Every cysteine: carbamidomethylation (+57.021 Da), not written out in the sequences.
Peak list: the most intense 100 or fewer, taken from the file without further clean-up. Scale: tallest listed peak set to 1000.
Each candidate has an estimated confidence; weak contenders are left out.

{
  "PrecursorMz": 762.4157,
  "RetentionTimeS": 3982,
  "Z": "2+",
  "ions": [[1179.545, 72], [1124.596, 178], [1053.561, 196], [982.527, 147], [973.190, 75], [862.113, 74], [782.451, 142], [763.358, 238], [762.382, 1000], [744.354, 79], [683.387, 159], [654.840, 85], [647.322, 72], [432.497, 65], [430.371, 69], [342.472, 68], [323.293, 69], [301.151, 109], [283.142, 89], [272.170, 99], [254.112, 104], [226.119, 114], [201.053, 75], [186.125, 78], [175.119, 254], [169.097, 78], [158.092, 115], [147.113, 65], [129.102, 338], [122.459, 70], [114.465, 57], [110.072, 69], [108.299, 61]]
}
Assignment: GKDVAAAEVPAGPVSR
How sure: high
Could also be: none found
Monoisotopic mass: 1522.8104 Da | Intensity explained: 36% | Bond coverage: 8 of 15 | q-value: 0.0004 | Protein's organism: Chlamydomonas reinhardtii | Measured neutral mass: 1522.817 Da | Order not shown by the fragments: G1-K2, A7-E8, P10-S15
Matched peaks:
y1 175.12
y11 1053.56
y12 1124.60
y7 683.39
y10 982.53
y8 782.45
y1-NH3 158.09
internal PAG 226.12
b3 301.15
b3-H2O 283.14
b2-NH3 169.10
b2 186.13

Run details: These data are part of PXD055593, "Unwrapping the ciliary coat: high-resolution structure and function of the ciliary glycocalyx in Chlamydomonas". Biological source: Chlamydomonas reinhardtii. Recorded for this sample: strain: M32; genotype: wild type; material: isolated cilia. The proteins underwent trypsin digestion. Peptides were fragmented with HCD and the spectra were recorded on Q Exactive HF.